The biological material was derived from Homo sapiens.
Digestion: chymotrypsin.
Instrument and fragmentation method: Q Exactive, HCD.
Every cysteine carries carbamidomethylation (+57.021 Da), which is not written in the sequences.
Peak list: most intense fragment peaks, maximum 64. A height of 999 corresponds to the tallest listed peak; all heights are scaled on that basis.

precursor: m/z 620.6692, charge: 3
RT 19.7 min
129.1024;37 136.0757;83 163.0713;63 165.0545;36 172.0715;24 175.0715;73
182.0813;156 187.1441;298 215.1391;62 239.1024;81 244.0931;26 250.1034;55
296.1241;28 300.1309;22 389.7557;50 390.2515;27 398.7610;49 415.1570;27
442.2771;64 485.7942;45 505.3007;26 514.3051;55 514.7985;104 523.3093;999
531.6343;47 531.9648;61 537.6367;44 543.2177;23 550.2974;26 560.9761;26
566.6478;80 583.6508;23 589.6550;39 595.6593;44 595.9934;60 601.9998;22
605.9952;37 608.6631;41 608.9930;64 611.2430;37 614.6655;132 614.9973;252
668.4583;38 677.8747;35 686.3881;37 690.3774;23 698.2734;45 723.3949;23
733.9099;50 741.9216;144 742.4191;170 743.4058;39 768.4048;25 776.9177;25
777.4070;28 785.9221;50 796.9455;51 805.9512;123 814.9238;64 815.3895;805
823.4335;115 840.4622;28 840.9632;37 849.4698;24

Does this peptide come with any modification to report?
No, none to report.

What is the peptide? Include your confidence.
TIAEERDKRLAAKQSSG
Certainty: 98%
Other contenders: none found

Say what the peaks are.
163.0713: y2+; 175.0715: internal SS; 187.1441: a2+; 215.1391: b2+; 250.1034: y3+; 514.3051: y10-H2O++; 514.7985: y10-NH3++; 523.3093: y10++; 550.2974: b9++; 614.6655: parent-H2O+++; 614.9973: parent-NH3+++; 677.8747: b12++; 723.3949: y13++; 741.9216: b13++; 742.4191: b13++ 13C; 743.4058: y8-H2O+; 796.9455: b14-H2O++; 805.9512: b14++; 814.9238: y15-NH3++; 815.3895: b7+; 823.4335: y15++; 840.4622: b15-H2O++; 840.9632: b15-NH3++; 849.4698: b15++
Probably mixed in: GNQDQSGGGGSGGY, 2+, precursor 620.75. Ions: 172.0715: b2+; 182.0813: y1+; 239.1024: y2+; 296.1241: y3+; 300.1309: b3+; 415.1570: b4+; 543.2177: b5+; 611.2430: y8+; 698.2734: y9+